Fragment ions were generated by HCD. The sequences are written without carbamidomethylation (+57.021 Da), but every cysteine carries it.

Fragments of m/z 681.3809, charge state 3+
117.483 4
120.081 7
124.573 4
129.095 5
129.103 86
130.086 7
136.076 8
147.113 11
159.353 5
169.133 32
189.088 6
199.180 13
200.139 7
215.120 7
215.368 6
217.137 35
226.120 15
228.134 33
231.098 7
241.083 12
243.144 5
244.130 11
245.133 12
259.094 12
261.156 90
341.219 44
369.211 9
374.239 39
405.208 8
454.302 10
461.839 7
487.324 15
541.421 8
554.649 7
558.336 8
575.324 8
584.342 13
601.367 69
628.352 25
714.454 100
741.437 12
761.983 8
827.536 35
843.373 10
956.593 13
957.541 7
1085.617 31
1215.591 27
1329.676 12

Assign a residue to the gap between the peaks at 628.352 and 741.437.
That is a gap of 113.085, so it matches leucine or isoleucine (L/I) (residue mass 113.084).

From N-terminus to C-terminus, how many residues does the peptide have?
Residues: 18.

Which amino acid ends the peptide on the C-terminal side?
Lysine, symbol K.

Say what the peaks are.
y1-H2O 129.10 | y1-NH3 130.09 | y1 147.11 | internal-LN-CO 200.14 | a2 217.14 | internal-LN 228.13 | internal-EE-CO 231.10 | internal-EE-H2O 241.08 | y2-H2O 243.14 | y2-NH3 244.13 | b2 245.13 | internal-EE 259.09 | y2 261.16 | internal-LLN 341.22 | internal-PASI 369.21 | y3 374.24 | internal-LLNL 454.30 | y4 487.32 | y5-NH3 584.34 | y5 601.37 | b6 628.35 | y6 714.45 | b7 741.44 | y7 827.54 | y9 1085.62 | b11 1215.59

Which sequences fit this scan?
{"IMKPASISEEELLNLINK": "99%"}

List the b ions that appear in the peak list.
b2, b6, b7 and b11.

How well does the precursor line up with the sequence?
Calculation gives m/z 681.3783, hence an error of +3.9 ppm.

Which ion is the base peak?
m/z 714.454 corresponds to y6, i.e. the last 6 residues (LNLINK), charge 1+.